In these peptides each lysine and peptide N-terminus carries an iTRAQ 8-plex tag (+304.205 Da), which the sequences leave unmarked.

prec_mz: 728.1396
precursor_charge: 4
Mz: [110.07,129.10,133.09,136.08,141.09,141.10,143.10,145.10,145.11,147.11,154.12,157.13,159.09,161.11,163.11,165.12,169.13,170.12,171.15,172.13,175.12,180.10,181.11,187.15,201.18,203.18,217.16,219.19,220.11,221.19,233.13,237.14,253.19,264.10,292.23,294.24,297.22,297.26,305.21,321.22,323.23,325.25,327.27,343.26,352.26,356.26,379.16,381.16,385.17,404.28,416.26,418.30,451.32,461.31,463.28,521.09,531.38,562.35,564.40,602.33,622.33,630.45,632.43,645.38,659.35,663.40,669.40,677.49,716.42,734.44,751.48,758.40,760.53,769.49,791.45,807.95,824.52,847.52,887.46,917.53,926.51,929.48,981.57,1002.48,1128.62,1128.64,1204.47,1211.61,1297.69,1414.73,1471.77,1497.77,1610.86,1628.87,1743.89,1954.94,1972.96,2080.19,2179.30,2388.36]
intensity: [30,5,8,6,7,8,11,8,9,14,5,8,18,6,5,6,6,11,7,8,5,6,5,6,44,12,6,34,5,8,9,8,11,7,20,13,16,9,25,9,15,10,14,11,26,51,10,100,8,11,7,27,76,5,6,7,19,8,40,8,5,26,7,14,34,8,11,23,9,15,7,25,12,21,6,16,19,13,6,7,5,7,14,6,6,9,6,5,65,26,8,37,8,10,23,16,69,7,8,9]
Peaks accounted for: 451.32 -> y1 +K, 564.40 -> y2 +I, 677.49 -> y3 +L, 824.52 -> y4 +M(+15.99), 418.30 -> b1 +I, 531.38 -> b2 +I, 632.43 -> b3 +T, 769.49 -> b4 +H, 981.57 -> b6 +PN(+0.98), 1128.64 -> b7 +F, 622.33 -> b8 2+ +N(+0.98), 1414.73 -> b10 +GN, 758.40 -> b11 2+ +T, 1628.87 -> b12 +L, 1743.89 -> b13 +D, 929.48 -> b14 2+ +N, 1972.96 -> b15 +D, 760.53 -> y4-CH4SO, 751.48 -> b4-H2O, 1497.77 -> b11-H2O, 1610.86 -> b12-H2O, 1954.94 -> b15-H2O, 110.07 -> Imm-H, 305.21 -> tag ion
Peptide call: IITHPN(+0.98)FN(+0.98)GNTLDNDIM(+15.99)LIK
Confidence: highly likely
Alternatives: IITHPN(+0.98)FNGN(+0.98)TLDNDIM(+15.99)LIK, less likely
PTMs: deamidation on N6, deamidation on N8 and oxidation on M17 | Elemental formula: C115[13C]14H209N31[15N]2O40S | Calculated monoisotopic mass: 2908.5466 Da | Precursor mass error: -5.9 ppm | Bonds covered: 17 of 19 | Source protein: Trypsin (P00761) | Species: Sus scrofa | Neutral mass: 2908.529 Da

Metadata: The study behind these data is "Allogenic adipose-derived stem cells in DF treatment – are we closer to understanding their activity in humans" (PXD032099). Species of origin: Homo sapiens. Recorded for this sample: material: wound scraping; clinical group: neuropathic diabetic foot ulcer. Protein digestion was performed with trypsin. The instrument used was Q Exactive. Fragment m/z values are singly charged equivalents where a charge could be assigned, and as recorded otherwise.